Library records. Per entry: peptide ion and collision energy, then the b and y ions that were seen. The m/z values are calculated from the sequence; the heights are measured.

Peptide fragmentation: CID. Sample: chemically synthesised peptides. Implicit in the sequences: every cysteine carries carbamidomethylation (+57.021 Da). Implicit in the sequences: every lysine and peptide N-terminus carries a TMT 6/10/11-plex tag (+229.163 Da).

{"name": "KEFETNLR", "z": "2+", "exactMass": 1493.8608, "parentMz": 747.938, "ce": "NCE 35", "peakList": [[288.203,6.0,"y2"],[402.246,4.8,"y3"],[496.794,8.4,"b4^2+"],[503.294,87.9,"y4"],[547.318,16.9,"b5^2+"],[587.428,28.9,"b1"],[604.340,66.3,"b6^2+"],[632.336,13.3,"y5"],[660.882,67.5,"b7^2+"],[716.471,100.0,"b2"],[779.405,55.4,"y6"],[863.539,15.7,"b3"],[908.447,25.3,"y7"],[992.582,73.5,"b4"],[1093.629,9.6,"b5"],[1207.672,19.3,"b6"],[1320.756,39.8,"b7"]]}

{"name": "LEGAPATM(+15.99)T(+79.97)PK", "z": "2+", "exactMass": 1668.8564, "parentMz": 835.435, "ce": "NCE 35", "peakList": [[343.254,3.0,"b1"],[376.276,6.0,"y1"],[472.297,11.0,"b2"],[473.328,100.0,"y2"],[529.318,4.0,"b3"],[600.355,20.0,"b4"],[768.445,6.0,"b6"],[801.378,1.0,"y4"],[869.493,2.0,"b7"],[902.426,2.0,"y5"],[973.463,2.0,"y6"],[1016.528,3.0,"b8"],[1070.516,8.0,"y7"],[1197.542,3.0,"b9"],[1198.574,4.0,"y9"]]}

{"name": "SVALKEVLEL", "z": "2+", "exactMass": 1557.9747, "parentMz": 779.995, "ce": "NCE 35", "peakList": [[317.202,3.0,"b1"],[416.271,4.0,"b2"],[479.328,5.0,"b5^2+"],[480.302,3.0,"y6^2+"],[487.308,5.0,"b3"],[543.850,27.0,"b6^2+"],[593.384,57.0,"b7^2+"],[600.392,4.0,"b4"],[649.926,49.0,"b8^2+"],[714.447,100.0,"b9^2+"],[957.650,2.0,"b5"],[959.597,5.0,"y6"],[1072.682,4.0,"y7"],[1086.692,1.0,"b6"],[1143.719,6.0,"y8"],[1185.761,1.0,"b7"],[1242.787,2.0,"y9"]]}

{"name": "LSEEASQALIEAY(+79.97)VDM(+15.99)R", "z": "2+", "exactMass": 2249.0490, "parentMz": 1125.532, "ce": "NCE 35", "peakList": [[322.154,12.0,"y2"],[343.254,8.0,"b1"],[430.286,8.0,"b2"],[437.181,4.0,"y3"],[536.250,6.0,"y4"],[546.725,3.0,"y8^2+"],[559.329,17.0,"b3"],[603.267,2.0,"y9^2+"],[638.786,1.0,"y10^2+"],[688.371,34.0,"b4"],[702.815,4.0,"y11^2+"],[759.409,35.0,"b5"],[779.279,16.0,"y5"],[846.441,23.0,"b6"],[850.316,35.0,"y6"],[910.892,3.0,"y15^2+"],[974.499,41.0,"b7"],[979.359,19.0,"y7"],[1045.536,84.0,"b8"],[1092.443,92.0,"y8"],[1158.620,74.0,"b9"],[1205.527,24.0,"y9"],[1271.704,100.0,"b10"],[1276.564,26.0,"y10"],[1400.747,54.0,"b11"],[1404.623,8.0,"y11"],[1471.784,26.0,"b12"],[1491.655,19.0,"y12"],[1562.692,14.0,"y13"],[1691.735,7.0,"y14"],[1714.814,17.0,"b13"],[1813.882,14.0,"b14"],[1820.777,2.0,"y15"],[1907.809,11.0,"y16"],[1928.909,75.0,"b15"]]}

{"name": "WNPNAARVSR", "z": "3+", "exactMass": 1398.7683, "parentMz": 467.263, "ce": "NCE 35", "peakList": [[175.119,16.0,"y1"],[259.164,3.0,"y4^2+"],[262.151,10.0,"y2"],[294.682,4.0,"y5^2+"],[330.201,9.0,"y6^2+"],[361.219,25.0,"y3"],[387.222,3.0,"y7^2+"],[416.250,15.0,"b1"],[435.749,33.0,"y8^2+"],[492.770,28.0,"y9^2+"],[517.320,3.0,"y4"],[520.285,20.0,"b7^2+"],[530.292,100.0,"b2"],[569.820,20.0,"b8^2+"],[588.358,5.0,"y5"],[613.336,64.0,"b9^2+"],[627.345,3.0,"b3"],[659.395,2.0,"y6"],[741.388,10.0,"b4"],[773.438,1.0,"y7"],[812.425,4.0,"b5"],[870.490,1.0,"y8"]]}

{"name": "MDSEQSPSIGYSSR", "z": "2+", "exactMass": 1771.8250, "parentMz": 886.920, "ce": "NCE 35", "peakList": [[349.183,3.0,"y3"],[361.211,11.0,"b1"],[476.238,70.0,"b2"],[477.238,7.0,"y9^2+"],[512.246,4.0,"y4"],[563.270,9.0,"b3"],[569.268,20.0,"y5"],[682.352,7.0,"y6"],[692.312,34.0,"b4"],[769.384,4.0,"y7"],[820.371,38.0,"b5"],[866.437,51.0,"y8"],[907.403,32.0,"b6"],[953.469,29.0,"y9"],[1004.456,2.0,"b7"],[1081.527,29.0,"y10"],[1091.488,15.0,"b8"],[1204.572,21.0,"b9"],[1210.570,10.0,"y11"],[1261.593,10.0,"b10"],[1297.602,100.0,"y12"],[1412.629,22.0,"y13"],[1424.656,9.0,"b11"],[1511.689,2.0,"b12"],[1598.721,7.0,"b13"]]}